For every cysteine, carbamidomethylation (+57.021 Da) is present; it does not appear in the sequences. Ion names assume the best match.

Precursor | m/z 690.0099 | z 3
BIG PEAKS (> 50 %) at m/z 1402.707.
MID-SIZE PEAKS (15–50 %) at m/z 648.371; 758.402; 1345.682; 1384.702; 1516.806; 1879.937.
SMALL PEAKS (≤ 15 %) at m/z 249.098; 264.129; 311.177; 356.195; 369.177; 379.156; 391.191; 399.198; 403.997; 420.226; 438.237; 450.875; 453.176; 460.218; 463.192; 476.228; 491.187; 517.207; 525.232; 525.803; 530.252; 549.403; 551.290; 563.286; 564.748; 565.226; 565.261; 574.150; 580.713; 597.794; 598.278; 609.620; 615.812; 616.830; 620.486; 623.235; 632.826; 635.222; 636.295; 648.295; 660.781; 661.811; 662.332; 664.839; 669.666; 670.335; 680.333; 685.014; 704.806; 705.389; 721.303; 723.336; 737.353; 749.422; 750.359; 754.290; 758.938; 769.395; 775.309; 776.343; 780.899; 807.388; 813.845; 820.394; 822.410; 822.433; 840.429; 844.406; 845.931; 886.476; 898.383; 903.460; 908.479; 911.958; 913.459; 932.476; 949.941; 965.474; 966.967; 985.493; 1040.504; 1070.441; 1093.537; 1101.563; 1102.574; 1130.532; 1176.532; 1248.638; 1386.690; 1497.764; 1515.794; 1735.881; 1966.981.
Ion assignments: y3 at 438.237; y5 at 648.371; y6 at 749.422; y7 at 886.476; y9 at 1101.563; y9(2+) at 551.290; y10 at 1248.638; y11 at 1345.682; y12 at 1402.707; y13 at 1515.794; y13(2+) at 758.402; y15 at 1735.881; y16(2+) at 911.958; y17 at 1879.937; y18 at 1966.981; b8 at 723.336; b9 at 820.394; y3-H2O at 420.226; y10-H2O(2+) at 615.812; y11-NH3(2+) at 664.839; y12-H2O at 1384.702; y13-H2O at 1497.764; y16-NH3(2+) at 903.460; b7-H2O at 648.295; b15-H2O(2+) at 750.359; b16-NH3(2+) at 807.388; int. PFNT at 460.218; y9+i at 1102.574
Likeliest peptide: TSGSGYIGPFNTHTPLQYK (confidence 99%)
Chemical formula: C94H138N24O29
Mass error: +0.8 ppm
Order not fixed by the main ion series: G5-Y6, N11-T12, P15-L16, Q17-K19

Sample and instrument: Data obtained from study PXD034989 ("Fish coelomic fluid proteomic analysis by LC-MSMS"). The protease used was trypsin. Mass spectrometer: timsTOF Pro.